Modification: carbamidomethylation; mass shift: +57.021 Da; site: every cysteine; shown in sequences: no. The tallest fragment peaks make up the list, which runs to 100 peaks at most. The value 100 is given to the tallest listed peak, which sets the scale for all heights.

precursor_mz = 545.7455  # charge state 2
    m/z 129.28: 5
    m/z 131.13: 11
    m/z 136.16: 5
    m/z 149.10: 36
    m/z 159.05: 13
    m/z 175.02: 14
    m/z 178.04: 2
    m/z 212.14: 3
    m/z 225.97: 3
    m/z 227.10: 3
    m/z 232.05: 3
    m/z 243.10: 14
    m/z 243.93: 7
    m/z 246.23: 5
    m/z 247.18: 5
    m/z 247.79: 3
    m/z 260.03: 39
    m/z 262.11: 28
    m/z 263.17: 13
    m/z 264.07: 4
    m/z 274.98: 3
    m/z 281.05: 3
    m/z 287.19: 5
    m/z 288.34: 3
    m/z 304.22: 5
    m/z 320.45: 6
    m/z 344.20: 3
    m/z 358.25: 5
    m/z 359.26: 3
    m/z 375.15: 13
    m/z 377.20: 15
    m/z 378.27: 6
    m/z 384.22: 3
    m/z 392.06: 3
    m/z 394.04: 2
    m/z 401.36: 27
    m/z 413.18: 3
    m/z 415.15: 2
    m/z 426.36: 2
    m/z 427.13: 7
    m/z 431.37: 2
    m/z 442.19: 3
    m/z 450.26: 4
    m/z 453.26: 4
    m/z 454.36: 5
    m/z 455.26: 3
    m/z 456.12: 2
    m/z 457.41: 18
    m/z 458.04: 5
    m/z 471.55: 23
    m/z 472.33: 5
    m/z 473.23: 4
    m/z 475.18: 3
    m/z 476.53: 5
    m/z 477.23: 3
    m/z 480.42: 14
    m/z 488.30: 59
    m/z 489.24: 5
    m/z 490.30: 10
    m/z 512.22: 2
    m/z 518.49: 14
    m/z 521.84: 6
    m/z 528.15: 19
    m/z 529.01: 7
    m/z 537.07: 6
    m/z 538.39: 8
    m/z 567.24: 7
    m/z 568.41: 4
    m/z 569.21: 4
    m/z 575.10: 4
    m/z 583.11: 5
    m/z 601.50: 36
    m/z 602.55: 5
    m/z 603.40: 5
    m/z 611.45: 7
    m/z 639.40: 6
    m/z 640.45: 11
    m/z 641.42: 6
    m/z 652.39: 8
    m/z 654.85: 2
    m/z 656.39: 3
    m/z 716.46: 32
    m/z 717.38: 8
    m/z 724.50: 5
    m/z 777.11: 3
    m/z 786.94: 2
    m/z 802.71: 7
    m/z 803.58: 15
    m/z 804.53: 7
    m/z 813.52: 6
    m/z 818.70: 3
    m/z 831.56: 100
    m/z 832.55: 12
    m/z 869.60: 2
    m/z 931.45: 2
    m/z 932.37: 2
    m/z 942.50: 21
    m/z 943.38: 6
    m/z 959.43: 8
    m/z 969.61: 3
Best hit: MQDDISPER
P(correct): 99%
Could also be: none
Molecular formula: C43H71N13O18S | Monoisotopic mass: 1089.4761 Da | Share of listed intensity explained: 48% | Bonds covered: 8 of 8 | Neutral mass: 1089.476 Da | Order not shown by the fragments: none
Peak identities:
mz,ion
175.02,y1
243.10,b2-NH3
260.03,b2
304.22,y2
358.25,b3-NH3
375.15,b3
401.36,y3
480.42,y8²⁺
488.30,y4
489.24,y4 13C
490.30,b4
601.50,y5
602.55,y5 13C
603.40,b5
716.46,y6
717.38,y6 13C
813.52,y7-H2O
831.56,y7
832.55,y7 13C
942.50,y8-NH3
943.38,y8-NH3 13C
959.43,y8

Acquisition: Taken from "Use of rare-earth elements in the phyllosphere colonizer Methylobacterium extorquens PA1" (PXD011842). The specimen is from Methylorubrum extorquens PA1. Recorded for this sample: strain: PA1; material: bacterial cells. Protease: trypsin. Spectra from Orbitrap Fusion, fragmentation method HCD. MS2 resolution: low (0.5 m/z tolerance).